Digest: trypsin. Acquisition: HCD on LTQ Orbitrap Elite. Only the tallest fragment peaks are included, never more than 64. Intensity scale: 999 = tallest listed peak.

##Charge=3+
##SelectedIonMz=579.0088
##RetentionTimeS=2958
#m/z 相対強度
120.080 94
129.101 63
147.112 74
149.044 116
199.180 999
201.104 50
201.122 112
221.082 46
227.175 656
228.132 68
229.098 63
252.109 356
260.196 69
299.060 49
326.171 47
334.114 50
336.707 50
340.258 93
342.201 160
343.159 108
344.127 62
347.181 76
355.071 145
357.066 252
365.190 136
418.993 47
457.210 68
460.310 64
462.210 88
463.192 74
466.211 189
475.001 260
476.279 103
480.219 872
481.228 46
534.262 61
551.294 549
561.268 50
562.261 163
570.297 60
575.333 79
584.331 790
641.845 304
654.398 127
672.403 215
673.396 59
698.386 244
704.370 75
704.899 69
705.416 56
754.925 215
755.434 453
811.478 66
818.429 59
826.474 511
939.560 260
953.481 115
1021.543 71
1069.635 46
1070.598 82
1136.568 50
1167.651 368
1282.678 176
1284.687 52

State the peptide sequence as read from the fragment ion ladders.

Precursor m/z 579.0088, charge 3+, neutral mass 1734.005 Da.

The y series is read from the C-terminus and starts from water plus a proton (19.018):
y1 147.112: +128.094 = K
y2 260.196: +113.084 = L/I
y4 460.310: +200.114 = a gap (could be L/I + S, or T + V, in either order)
y6 654.398: +194.088 = a gap (could be G + H, or P + P, in either order)
y7 755.434: +101.036 = T
y8 826.474: +71.040 = A
y9 939.560: +113.086 = L/I
y10 1070.598: +131.038 = M
y11 1167.651: +97.053 = P
y12 1282.678: +115.027 = D
MH+ minus the last y ion: 452.33 = an unread stretch

b-ion series, N-terminus onward, starting at 1.007 (a proton):
b2 227.175: +226.168 = a mass that would fit L/I + L/I
b3 340.258: +113.083 = L/I

Joining the ladders at b 340.258 and y 1282.678: 113.08 = L/I

Sequence with mass gaps: [226.168]LLDPMLAT[194.088][200.114]LK. Each L may be isoleucine.

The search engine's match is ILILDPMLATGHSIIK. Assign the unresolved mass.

The gap of 226.168 is IL, calculated 226.168.
The gap of 194.088 is GH, calculated 194.080.
The gap of 200.114 is SI, calculated 200.116.
Calculated mass 1734.011 Da; observed 1734.005 Da.

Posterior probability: 0.99
Fragment assignments:
ion	m/z
y1	147.11
y2	260.20
y4	460.31
y6	654.40
y7	755.43
y8	826.47
y9	939.56
y10	1070.60
y11	1167.65
y11(2+)	584.33
y12	1282.68
y12(2+)	641.85
y13(2+)	698.39
y14(2+)	754.93
y15(2+)	811.48
b2	227.18
b3	340.26
y1-18	129.10
a2	199.18
int. PM-28	201.10
int. SI	201.12
int. PM	229.10
int. LDP	326.17
int. ILD	342.20
int. DPM	344.13
int. LDPM	457.21